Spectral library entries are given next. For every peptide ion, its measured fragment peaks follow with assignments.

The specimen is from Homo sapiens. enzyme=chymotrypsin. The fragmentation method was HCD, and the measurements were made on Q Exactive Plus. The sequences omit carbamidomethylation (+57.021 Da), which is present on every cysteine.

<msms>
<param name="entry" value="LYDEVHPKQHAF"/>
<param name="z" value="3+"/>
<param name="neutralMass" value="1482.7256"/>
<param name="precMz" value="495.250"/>
<mass>864.444 846.438 727.387 708.391 685.827 648.380 644.363 644.264 630.334 628.331 616.270 604.295 603.289 593.339 589.287 580.318 567.767 567.263 563.304 562.309 546.782 530.761 521.756 518.284 507.758 492.007 491.760 491.271 486.233 482.265 481.203 480.260 472.241 467.992 466.592 463.736 456.292 453.208 432.727 430.204 408.140 374.181 350.186 324.694 279.097 277.154 270.143 251.149 249.159 245.077 237.133 237.124 230.113 209.103 182.081 173.128 173.092 166.086 159.077 136.076 131.082 129.102 120.081 110.072</mass>
<h>9 5 48 7 28 5 15 11 5 5 9 37 12 5 6 9 7 6 5 22 5 5 16 8 9 10 9 12 7 6 15 5 7 10 6 5 5 7 13 6 16 11 8 9 11 7 25 7 61 15 6 6 10 6 5 6 6 13 6 100 5 34 14 69</h>
<ion>"y7" "" "y6" "" "y11(2+)" "" "" "" "y5" "" "" "y10(2+)" "" "" "" "" "" "" "" "internal PKQHA" "y9(2+)" "" "" "" "" "" "" "internal HPKQ" "" "y8(2+)" "internal DEVH" "" "" "" "" "" "" "" "y7(2+)" "" "internal YDE" "y3" "" "" "internal YD" "b2" "" "" "a2" "internal DE" "internal VH" "y2" "" "internal HA" "" "" "" "y1" "" "imm. Y" "" "" "imm. F" "imm. H"</ion>
</msms>
How sure: 99%

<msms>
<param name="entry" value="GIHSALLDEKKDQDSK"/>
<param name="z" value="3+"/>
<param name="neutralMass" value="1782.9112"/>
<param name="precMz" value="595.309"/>
<mass>1243.611 1198.546 1092.506 1085.469 984.429 828.414 819.406 807.905 807.420 778.383 775.894 768.354 738.881 738.372 737.870 730.375 729.864 720.353 711.336 695.366 690.845 678.340 673.349 663.831 637.331 592.255 589.639 589.310 586.354 583.632 579.321 538.609 532.605 489.248 480.244 477.227 466.239 458.262 448.230 424.728 411.226 310.176 308.171 290.161 272.161 270.146 240.135 234.145 230.149 225.098 216.135 212.140 210.025 189.087 182.081 178.054 173.128 147.113 143.118 136.076 130.087 129.102 110.072 101.108</mass>
<h>3 3 4 7 6 7 3 3 10 3 6 9 15 3 3 3 4 8 3 6 7 3 5 3 4 6 12 8 3 10 4 24 5 10 8 4 3 3 3 6 4 9 11 9 3 3 8 28 11 5 4 3 5 4 5 3 3 6 12 5 4 100 27 3</h>
<ion>"" "" "y9" "" "" "" "b15(2+)" "" "b8" "" "b14(2+)" "" "y13(2+)" "" "" "y13-NH3(2+)" "y13-H2O(2+)" "y6" "" "y12(2+)" "" "" "" "" "" "y5" "prec-NH3(3+)" "prec-H2O(3+)" "" "" "b6" "y14(3+)" "" "y8(2+)" "y8-H2O(2+)" "y4" "b5" "" "b5-H2O" "y7(2+)" "" "" "b3" "b6(2+)" "internal SAL" "" "" "y2" "" "internal HS" "y2-H2O" "" "" "" "" "" "" "y1" "a2" "" "y1-NH3" "y1-H2O" "imm. H" "imm. K"</ion>
</msms>
How sure: 99%

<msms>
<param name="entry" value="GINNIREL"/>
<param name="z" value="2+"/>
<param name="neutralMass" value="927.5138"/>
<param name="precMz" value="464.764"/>
<mass>798.413 797.421 781.382 769.384 758.415 742.384 741.389 724.362 697.325 668.380 644.373 627.333 610.304 576.972 569.235 543.935 539.275 530.329 510.914 498.279 455.757 441.244 417.246 400.219 399.196 398.700 389.694 384.703 371.199 365.146 362.687 354.174 342.177 305.663 294.182 285.156 284.196 243.133 242.150 240.134 239.102 229.093 227.176 226.155 212.066 201.124 199.181 197.128 184.072 182.081 173.128 171.113 166.086 156.077 143.118 136.075 133.061 132.102 131.118 129.102 120.081 110.072 102.055 101.071</mass>
<h>3 3 5 5 78 5 15 2 4 2 20 4 2 2 2 2 2 15 3 3 2 2 19 2 5 5 3 2 3 2 2 3 2 2 3 3 2 7 2 3 3 6 5 3 3 3 10 3 2 5 6 18 2 2 100 5 2 8 3 19 5 6 3 3</h>
<ion>"" "b7" "" "" "y6" "" "y6-NH3" "" "" "b6" "y5" "" "" "" "" "" "" "y4" "" "internal NNIR" "prec-H2O(2+)" "" "y3" "y3-NH3" "b4" "" "" "" "y6-NH3(2+)" "" "" "" "internal INN" "" "" "b3" "" "y2-H2O" "" "" "" "internal NN" "" "" "" "" "" "" "" "" "" "b2" "" "" "a2" "" "" "y1" "" "" "" "" "imm. E" ""</ion>
</msms>
How sure: 99%

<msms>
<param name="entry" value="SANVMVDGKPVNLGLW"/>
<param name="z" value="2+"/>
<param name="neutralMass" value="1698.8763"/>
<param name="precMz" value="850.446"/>
<mass>1382.704 1328.705 1197.664 1125.637 1124.616 1104.593 1103.588 1098.591 1011.531 993.571 983.565 894.505 880.490 823.467 798.452 781.421 779.478 724.401 609.373 602.296 596.340 594.365 585.270 577.336 531.263 503.228 497.274 486.201 485.216 481.278 475.233 446.186 427.231 424.256 410.203 398.242 372.188 355.158 354.178 345.160 344.193 344.130 327.167 318.181 311.172 301.151 285.156 273.119 245.125 231.116 228.134 214.119 205.097 203.122 188.071 186.124 186.087 159.091 159.076 143.118 131.081 129.102 120.081 104.053</mass>
<h>8 24 25 7 9 11 10 30 8 9 18 10 8 6 29 14 8 8 6 15 6 14 10 7 6 29 6 16 10 10 7 6 10 12 19 7 75 6 9 7 51 9 13 21 14 7 17 100 10 8 11 18 66 6 58 33 6 26 23 7 12 19 9 7</h>
<ion>"b14" "y12" "y11" "" "" "" "" "y10" "" "" "y9" "" "" "" "y7" "y7-NH3" "" "" "" "b6" "" "internal PVNLGL" "b6-NH3" "" "" "b5" "" "b5-NH3" "b5-H2O" "internal PVNLG" "a5" "" "" "internal PVNL" "" "internal NLGL" "b4" "b4-NH3" "b4-H2O" "internal NVM" "a4" "" "" "y2" "internal PVN" "internal DGK" "internal ANV" "b3" "a3" "internal VM" "internal NL" "internal NV" "y1" "internal VM-CO" "" "internal GK" "internal AN" "imm. W" "b2" "" "a2" "" "" "imm. M"</ion>
</msms>
How sure: 99%

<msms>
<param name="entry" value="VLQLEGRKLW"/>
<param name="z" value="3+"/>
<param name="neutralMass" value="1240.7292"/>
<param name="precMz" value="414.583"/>
<mass>901.523 826.477 808.460 788.439 712.411 695.382 659.396 616.355 584.345 571.836 567.357 566.274 563.332 554.318 551.325 515.294 506.784 506.289 500.732 498.787 497.776 471.259 470.296 469.794 451.265 404.738 404.244 395.736 394.724 390.740 344.975 330.202 318.182 263.139 245.186 242.149 229.154 227.175 225.123 224.139 215.084 214.154 213.160 205.097 199.181 197.128 196.144 188.070 185.164 185.148 182.081 173.128 169.133 166.086 159.091 136.076 133.086 132.102 131.118 129.102 120.081 110.072 102.055 101.071</mass>
<h>47 10 9 45 6 7 22 21 18 37 11 8 5 16 5 23 97 86 7 5 10 8 7 7 30 13 5 7 7 11 5 8 8 6 8 34 14 9 15 5 7 17 22 27 14 18 11 38 100 5 5 5 5 10 20 12 13 15 18 20 36 8 8 15</h>
<ion>"y7" "" "" "y6" "" "" "y5" "" "" "y9(2+)" "" "" "" "" "" "y8(2+)" "y8-NH3(2+)" "y8-H2O(2+)" "" "" "" "" "" "" "y7(2+)" "" "" "" "y6(2+)" "" "" "y5(2+)" "y2" "" "" "internal LQ" "" "" "" "" "" "internal LQ-CO" "b2" "y1" "" "" "" "" "a2" "" "" "" "" "" "imm. W" "" "" "" "" "" "" "" "imm. E" "imm. Q"</ion>
</msms>
How sure: 99%

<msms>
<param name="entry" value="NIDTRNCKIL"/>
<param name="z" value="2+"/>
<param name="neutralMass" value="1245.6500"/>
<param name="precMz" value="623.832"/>
<mass>1019.531 1003.471 1002.481 904.509 898.411 891.403 888.438 874.377 805.904 775.348 757.358 713.357 704.367 660.325 618.332 615.318 615.002 614.828 606.308 600.309 595.330 575.317 574.983 571.802 567.299 558.284 549.279 544.288 540.764 535.776 510.236 508.300 501.743 463.709 452.754 449.712 444.720 387.208 263.139 261.072 245.185 231.123 228.134 216.134 210.025 200.139 186.123 183.113 182.081 171.149 166.085 156.077 155.118 147.077 143.118 141.102 136.075 132.102 129.102 120.081 115.087 110.072 102.055 101.071</mass>
<h>34 7 23 12 9 9 5 10 4 49 7 7 9 16 11 10 5 9 9 5 18 11 23 4 8 61 21 17 4 5 11 9 9 5 9 5 7 7 10 4 10 4 23 6 11 100 5 9 10 6 6 7 9 4 5 7 10 6 84 11 8 32 7 5</h>
<ion>"y8" "" "b8" "y7" "" "" "" "b7" "" "" "" "" "" "" "" "prec-NH3(2+)" "" "prec-H2O(2+)" "" "b5" "" "" "" "" "" "b9(2+)" "b9-H2O(2+)" "" "" "" "" "" "b8(2+)" "" "y7(2+)" "" "" "" "" "" "y2" "" "b2" "" "" "a2" "" "" "" "" "" "" "" "" "" "" "" "y1" "" "" "" "" "" ""</ion>
</msms>
How sure: 99%